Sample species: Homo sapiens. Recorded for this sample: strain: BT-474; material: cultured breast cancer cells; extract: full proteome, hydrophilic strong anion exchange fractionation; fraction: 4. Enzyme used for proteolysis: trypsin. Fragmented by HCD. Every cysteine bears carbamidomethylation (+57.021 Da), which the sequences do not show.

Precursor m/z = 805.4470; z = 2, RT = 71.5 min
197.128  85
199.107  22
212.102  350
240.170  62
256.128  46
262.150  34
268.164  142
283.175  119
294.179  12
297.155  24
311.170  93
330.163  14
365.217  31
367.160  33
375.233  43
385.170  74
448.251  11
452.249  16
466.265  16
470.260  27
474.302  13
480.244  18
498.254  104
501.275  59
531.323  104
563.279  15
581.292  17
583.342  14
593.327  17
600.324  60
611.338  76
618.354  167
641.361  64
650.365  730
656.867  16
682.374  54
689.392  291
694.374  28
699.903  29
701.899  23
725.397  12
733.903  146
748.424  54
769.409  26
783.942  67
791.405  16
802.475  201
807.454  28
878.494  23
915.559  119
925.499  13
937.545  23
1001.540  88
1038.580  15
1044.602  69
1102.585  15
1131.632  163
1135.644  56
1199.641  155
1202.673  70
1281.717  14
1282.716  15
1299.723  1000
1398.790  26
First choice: (carb)-APVPASELLASGVLSR (confident)
PTMs: carbamylation on the N-terminus; Calculated monoisotopic mass: 1608.8835 Da; Intensity explained: 79%; Protein: Plectin (PLEC, Q15149); Protein's organism: Homo sapiens; Precursor neutral mass: 1608.879 Da; Order not shown by the fragments: S15-R16
Assigned peaks: 197.13: int(PV) | 212.10: b2 | 256.13: int(PAS) | 262.15: y2 | 268.16: int(VPA) | 283.18: a3 | 294.18: int(PVP) | 311.17: b3 | 330.16: int(SEL) | 365.22: int(PVPA) | 375.23: y3 | 385.17: int(PASE) | 452.25: int(PVPAS) | 474.30: y4 | 498.25: int(PASEL) | 531.32: y5 | 581.29: int(PVPASE) | 593.33: y12-NH3^2+ | 611.34: int(PASELL) | 618.35: y6 | 641.36: y13-H2O^2+ | 650.37: y13^2+ | 689.39: y7 | 699.90: y14^2+ | 748.42: y15^2+ | 802.48: y8 | 915.56: y9 | 1044.60: y10 | 1131.63: y11 | 1202.67: y12 | 1281.72: y13-H2O | 1282.72: y13-H2O isotope | 1299.72: y13 | 1398.79: y14